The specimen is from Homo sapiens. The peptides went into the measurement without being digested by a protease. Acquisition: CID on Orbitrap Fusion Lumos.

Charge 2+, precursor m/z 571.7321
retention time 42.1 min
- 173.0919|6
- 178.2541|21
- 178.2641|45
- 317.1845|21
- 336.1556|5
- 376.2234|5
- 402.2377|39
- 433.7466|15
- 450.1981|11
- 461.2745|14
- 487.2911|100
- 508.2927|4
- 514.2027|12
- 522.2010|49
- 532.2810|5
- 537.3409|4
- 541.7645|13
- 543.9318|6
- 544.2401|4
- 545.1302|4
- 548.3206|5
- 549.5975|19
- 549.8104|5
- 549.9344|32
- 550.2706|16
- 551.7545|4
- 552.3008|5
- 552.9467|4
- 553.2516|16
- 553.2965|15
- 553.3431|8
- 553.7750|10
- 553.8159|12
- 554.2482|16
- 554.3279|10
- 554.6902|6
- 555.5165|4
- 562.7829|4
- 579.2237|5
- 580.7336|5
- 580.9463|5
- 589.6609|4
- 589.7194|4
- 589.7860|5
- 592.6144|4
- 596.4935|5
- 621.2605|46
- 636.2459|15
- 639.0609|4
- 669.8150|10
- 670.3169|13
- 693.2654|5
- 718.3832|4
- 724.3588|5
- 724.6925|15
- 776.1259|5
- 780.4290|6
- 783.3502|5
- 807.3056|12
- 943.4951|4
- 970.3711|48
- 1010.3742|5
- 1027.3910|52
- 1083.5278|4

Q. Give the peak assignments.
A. [(173.09, "y2"), (336.16, "y3"), (450.20, "y4"), (522.20, "b5"), (579.22, "b6"), (621.26, "y7"), (636.25, "b7"), (693.27, "b8"), (807.31, "b9"), (970.37, "b10"), (1010.37, "b11-NH3"), (1027.39, "b11")]

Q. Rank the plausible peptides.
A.
- M[+15.9949]GGPYGGGNYGP, 99%

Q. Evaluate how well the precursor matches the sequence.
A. Computed m/z 571.7322, giving -0.2 ppm error.

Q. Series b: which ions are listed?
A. b5, b6, b7, b8, b9, b10 and b11.

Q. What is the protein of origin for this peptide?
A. Heterogeneous nuclear ribonucleoproteins A2/B1 (HNRNPA2B1, P22626), residues 327 to 338.